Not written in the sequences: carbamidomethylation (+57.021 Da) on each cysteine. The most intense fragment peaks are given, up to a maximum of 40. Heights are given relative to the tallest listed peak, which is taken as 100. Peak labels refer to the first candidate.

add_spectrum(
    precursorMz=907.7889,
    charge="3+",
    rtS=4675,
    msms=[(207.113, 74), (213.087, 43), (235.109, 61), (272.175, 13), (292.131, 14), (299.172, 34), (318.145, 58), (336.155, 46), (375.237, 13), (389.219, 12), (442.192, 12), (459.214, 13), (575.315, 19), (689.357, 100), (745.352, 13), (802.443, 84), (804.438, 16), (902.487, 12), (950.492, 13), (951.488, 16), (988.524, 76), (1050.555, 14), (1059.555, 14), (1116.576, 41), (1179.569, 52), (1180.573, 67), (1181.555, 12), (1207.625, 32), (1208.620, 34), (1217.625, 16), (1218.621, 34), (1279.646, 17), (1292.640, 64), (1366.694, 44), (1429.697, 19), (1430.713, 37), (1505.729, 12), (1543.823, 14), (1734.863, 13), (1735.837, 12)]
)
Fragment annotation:
a2+ 207.113
int PD 213.087
b2+ 235.109
int LNA 299.172
b3-H2O+ 318.145
b3+ 336.155
y3+ 375.237
int PDTGA 442.192
y5+ 575.315
y6+ 689.357
y7+ 802.443
y8+ 988.524
y9+ 1059.555
y10+ 1116.576
b11+ 1179.569
b11+ iso1 1180.573
y11+ 1217.625
y24++ 1279.646
b12+ 1292.640
y13+ 1429.697
Candidate peptides:
#1 YATVTSVARDDLPDTGAWLNAETVR (confident)
PTMs: none
Chemical formula: C118H185N33O41
Mass error: +1.6 ppm
Protein match: Lipoyl synthase (lipA, A0AAD3X4S4)
Precursor neutral mass: 2720.345 Da

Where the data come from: Source organism: Microbacterium sp. Sample details: strain: HG3. Protein digestion was performed with trypsin. The data come from Q Exactive HF.